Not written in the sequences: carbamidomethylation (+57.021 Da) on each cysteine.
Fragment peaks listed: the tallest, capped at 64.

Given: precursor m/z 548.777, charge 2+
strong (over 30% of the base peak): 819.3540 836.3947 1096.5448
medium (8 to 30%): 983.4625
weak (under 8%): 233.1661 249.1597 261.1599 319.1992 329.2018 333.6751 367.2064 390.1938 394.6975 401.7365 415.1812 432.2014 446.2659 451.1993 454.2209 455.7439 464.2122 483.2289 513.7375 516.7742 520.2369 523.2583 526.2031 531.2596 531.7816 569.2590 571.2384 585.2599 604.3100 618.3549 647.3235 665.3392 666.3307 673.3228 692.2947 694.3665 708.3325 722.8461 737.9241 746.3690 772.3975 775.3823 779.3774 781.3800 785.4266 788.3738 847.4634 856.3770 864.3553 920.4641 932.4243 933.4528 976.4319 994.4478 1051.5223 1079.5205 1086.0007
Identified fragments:
451.1993  y3 +EM(ox)R
665.3392  y4 +K(hib)
779.3774  y5 +N
390.1938  y5²⁺
836.3947  y6 +G
983.4625  y7 +F
261.1599  b2 +IF
647.3235  y4-H2O
772.3975  y6-CH4SO
819.3540  y6-NH3
483.2289  y7-H2O²⁺
233.1661  a2
1096.5448  prec
Assignment: IFGNK(hib)EM(ox)R, probability 90%
Formula: C47H77N13O15S
Calculated monoisotopic mass: 1095.5383 Da
From protein: ADP-ribosylation factor 6 (Arf6, P62331)
Taxon: Mus musculus

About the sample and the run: Species: Mus musculus. Recorded for this sample: material: kidney. Proteins were cut into peptides with trypsin. The peptides were measured on timsTOF Pro. Fragment peaks have been charge-reduced to 1+ wherever their charge could be determined.